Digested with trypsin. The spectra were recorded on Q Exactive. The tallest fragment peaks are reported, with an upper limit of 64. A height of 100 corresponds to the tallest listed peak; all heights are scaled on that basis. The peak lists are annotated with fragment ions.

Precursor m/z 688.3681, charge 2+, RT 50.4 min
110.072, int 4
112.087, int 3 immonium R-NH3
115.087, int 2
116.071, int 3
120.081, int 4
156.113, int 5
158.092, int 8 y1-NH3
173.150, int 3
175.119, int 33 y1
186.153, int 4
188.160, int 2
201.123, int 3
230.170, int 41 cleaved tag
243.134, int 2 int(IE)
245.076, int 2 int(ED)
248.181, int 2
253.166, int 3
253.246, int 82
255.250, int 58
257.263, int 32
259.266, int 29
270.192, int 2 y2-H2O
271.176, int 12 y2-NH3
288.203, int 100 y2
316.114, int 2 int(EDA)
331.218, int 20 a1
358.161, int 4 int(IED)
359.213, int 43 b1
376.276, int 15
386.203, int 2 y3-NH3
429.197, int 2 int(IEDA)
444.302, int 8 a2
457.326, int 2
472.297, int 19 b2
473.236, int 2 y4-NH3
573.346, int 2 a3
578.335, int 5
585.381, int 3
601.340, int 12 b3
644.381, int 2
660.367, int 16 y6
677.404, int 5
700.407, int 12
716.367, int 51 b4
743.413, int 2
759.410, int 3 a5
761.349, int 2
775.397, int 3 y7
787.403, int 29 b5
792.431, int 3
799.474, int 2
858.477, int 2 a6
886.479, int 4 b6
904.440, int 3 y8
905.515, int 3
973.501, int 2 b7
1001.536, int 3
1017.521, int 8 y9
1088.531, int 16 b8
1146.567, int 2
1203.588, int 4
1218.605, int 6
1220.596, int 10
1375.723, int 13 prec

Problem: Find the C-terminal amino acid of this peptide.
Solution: Arginine, R.

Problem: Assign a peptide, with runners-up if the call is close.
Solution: {"(+229.16)-EIEDAVSDLR": "99%"}

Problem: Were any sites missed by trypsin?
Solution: No missed sites.

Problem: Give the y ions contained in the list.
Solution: y1, y2, y6, y7, y8 and y9.